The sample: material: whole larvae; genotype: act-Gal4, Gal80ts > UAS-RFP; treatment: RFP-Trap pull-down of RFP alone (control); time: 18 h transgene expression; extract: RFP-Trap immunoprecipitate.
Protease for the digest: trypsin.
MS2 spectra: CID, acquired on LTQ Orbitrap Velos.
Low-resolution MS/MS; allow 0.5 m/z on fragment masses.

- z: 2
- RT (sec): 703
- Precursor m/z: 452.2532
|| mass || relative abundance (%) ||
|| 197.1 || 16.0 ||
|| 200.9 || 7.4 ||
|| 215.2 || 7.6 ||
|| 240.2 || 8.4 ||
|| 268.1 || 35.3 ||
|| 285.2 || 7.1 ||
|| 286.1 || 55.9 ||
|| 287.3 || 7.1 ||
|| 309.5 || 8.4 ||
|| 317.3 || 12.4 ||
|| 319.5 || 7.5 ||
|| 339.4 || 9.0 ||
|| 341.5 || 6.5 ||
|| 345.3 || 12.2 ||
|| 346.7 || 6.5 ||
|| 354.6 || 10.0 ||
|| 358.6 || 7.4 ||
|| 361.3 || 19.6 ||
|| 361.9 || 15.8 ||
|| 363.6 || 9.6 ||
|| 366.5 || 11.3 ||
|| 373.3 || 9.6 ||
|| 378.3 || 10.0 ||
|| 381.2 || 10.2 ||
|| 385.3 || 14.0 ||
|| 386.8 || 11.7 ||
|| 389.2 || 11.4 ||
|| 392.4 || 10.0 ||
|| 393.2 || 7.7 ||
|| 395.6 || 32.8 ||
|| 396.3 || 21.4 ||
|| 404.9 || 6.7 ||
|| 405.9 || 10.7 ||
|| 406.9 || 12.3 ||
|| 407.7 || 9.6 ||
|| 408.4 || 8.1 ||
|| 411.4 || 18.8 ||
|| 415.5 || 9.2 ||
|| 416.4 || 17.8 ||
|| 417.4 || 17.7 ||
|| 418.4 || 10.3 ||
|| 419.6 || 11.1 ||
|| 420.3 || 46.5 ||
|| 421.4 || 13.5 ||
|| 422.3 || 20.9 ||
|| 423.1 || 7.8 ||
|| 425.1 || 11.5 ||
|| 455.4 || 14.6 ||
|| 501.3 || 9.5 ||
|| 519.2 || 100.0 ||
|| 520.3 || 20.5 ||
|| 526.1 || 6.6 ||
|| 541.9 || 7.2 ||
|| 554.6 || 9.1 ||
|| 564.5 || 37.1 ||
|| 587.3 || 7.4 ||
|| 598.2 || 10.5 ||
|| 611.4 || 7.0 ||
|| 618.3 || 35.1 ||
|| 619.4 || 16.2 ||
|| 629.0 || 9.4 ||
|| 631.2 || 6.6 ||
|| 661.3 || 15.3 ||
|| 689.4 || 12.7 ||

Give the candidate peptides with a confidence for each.
[Acetyl]-ATAVPM[Oxidation]KK
Certainty: secure, 99%

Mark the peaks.
197.1 -> b2-H2O | 215.2 -> b2 | 268.1 -> b3-H2O | 286.1 -> b3 | 345.3 -> y6++ | 395.6 -> y7++ | 422.3 -> y3 | 519.2 -> y4 | 520.3 -> y4 M+1 | 611.4 -> b6-H2O | 618.3 -> y5 | 619.4 -> y5 M+1 | 689.4 -> y6

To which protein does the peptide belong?
Signal recognition particle 19 kDa protein (Srp19, P49963), residues 2 to 9.

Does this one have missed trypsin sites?
1, C-terminal to K7.

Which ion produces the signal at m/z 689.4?
m/z 689.4, ion y6, the last 6 residues (AVPMKK), charge 1+.

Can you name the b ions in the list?
b2 and b3.